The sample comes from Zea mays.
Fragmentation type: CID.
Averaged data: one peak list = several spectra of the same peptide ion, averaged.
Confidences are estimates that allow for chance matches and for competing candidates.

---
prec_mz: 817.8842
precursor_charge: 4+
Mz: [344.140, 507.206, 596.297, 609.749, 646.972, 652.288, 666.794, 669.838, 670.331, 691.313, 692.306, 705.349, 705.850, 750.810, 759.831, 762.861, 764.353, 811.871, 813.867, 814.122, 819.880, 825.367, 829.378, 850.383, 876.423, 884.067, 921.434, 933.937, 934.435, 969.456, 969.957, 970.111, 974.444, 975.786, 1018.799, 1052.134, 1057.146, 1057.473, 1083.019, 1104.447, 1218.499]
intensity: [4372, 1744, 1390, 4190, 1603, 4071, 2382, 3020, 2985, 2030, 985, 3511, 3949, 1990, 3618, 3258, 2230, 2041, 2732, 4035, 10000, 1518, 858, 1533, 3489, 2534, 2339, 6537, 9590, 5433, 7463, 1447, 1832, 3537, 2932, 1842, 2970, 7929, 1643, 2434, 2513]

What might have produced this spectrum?
VDEYITHN(+0.98)MNLADINDAFHLLHEGGC(+57.02)LR
Assignment confidence: 95%

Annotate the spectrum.
691.313,y(6)
596.297,y(10)²⁺
669.838,y(11)²⁺
705.349,y(12)²⁺
762.861,y(13)²⁺
819.880,y(14)²⁺
876.423,y(15)²⁺
933.937,y(16)²⁺
969.456,y(17)²⁺
1083.019,y(19)²⁺
921.434,y(24)³⁺
975.786,y(25)³⁺
1018.799,y(26)³⁺
764.353,y(26)⁴⁺
1057.146,y(27)³⁺
344.140,b(3)
507.206,b(4)
1104.447,b(9)
1218.499,b(10)
609.749,b(10)²⁺
750.810,b(13)-NH3²⁺
670.331,y(11)²⁺ isotope
692.306,y(6) isotope
705.850,y(12)²⁺ isotope
934.435,y(16)²⁺ isotope
969.957,y(17)²⁺ isotope
1057.473,y(27)³⁺ isotope